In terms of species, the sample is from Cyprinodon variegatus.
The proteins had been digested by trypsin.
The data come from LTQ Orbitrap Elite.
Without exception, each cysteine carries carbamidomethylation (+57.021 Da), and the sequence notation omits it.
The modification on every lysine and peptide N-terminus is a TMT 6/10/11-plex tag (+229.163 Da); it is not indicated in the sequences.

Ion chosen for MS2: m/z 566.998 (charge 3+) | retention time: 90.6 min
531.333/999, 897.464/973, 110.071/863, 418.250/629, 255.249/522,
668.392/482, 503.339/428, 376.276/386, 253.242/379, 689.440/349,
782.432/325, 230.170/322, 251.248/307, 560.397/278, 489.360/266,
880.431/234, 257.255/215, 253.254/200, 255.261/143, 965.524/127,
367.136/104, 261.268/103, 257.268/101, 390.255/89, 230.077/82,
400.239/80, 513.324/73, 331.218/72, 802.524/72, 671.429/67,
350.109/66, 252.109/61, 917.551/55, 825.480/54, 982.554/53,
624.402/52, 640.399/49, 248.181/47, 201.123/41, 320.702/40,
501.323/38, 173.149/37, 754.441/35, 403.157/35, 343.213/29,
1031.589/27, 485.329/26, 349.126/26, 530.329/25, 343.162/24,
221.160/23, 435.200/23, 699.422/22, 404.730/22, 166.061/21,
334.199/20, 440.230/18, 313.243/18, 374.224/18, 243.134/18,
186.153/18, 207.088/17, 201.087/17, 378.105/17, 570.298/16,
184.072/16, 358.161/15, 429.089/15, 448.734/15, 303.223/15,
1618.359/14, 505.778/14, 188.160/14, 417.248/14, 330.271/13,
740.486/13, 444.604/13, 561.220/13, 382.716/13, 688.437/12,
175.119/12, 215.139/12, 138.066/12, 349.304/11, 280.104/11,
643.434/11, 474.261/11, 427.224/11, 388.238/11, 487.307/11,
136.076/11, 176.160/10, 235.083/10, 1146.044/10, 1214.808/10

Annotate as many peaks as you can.
y1 376.276, y2 489.360, y3 560.397, y4 689.440, y5 802.524, y6 917.551, y7 1031.589, b1 331.218, b2 418.250, b3 531.333, b4 668.392, b5 782.432, b6 897.464, b7^2+ 505.778, b8^2+ 570.298, y4-H2O 671.429, b2-H2O 400.239, b3-H2O 513.324, b5-H2O^2+ 382.716, b6-NH3 880.431, b6-H2O^2+ 440.230, a1 303.223, a2 390.255, a3 503.339, a4 640.399, a5 754.441, int. EA 201.087, int. SI 201.123, int. IE-CO 215.139, int. ND 230.077, int. IE 243.134, int. HN 252.109, int. NDI 343.162, int. DIE 358.161, int. HND 367.136, H immonium 110.071, whole tag 230.170

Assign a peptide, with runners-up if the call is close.
1. TSIHNDIEALK [99%]

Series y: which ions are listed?
y1, y2, y3, y4, y5, y6 and y7.